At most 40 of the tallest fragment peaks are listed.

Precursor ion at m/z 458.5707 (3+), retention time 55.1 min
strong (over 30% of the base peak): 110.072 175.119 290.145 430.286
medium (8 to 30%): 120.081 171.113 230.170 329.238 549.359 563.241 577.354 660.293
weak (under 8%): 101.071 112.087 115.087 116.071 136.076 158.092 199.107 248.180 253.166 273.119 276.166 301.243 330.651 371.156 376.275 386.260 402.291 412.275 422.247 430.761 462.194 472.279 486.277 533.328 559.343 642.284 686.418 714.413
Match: (tmt)-VTFHPTGDDR
Chance of being right: 0.99
Theoretical neutral mass: 1372.6938 Da
Matched intensity: 87%
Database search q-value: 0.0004
Source protein: Collagen alpha-1(XII) chain (Col12a1, Q60847)
Taxon: Mus musculus
Residues whose order the peaks leave open: G7-D8
Fragment matches: 110.072 Imm-H; 112.087 Imm-R-17; 120.081 Imm-F; 158.092 y1-17; 171.113 internal PT-28; 175.119 y1; 199.107 internal PT; 230.170 tag ion; 273.119 y2-17; 290.145 y2; 301.243 a1; 329.238 b1; 330.651 y6(2+); 371.156 internal PTGD; 402.291 a2; 412.275 b2-18; 430.286 b2; 462.194 y4; 549.359 a3; 559.343 b3-18; 563.241 y5; 577.354 b3; 642.284 y6-18; 660.293 y6; 686.418 a4; 714.413 b4

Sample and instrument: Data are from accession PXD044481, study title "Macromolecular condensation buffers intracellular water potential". Material from Mus musculus was analysed. Sample details: material: primary lung fibroblasts; tmt channels: control, hypoosmotic, hyperosmotic, low temperature, high temperature (duplicates) mixed in one run. Enzyme used for proteolysis: trypsin. Spectra from Q Exactive, fragmentation method HCD.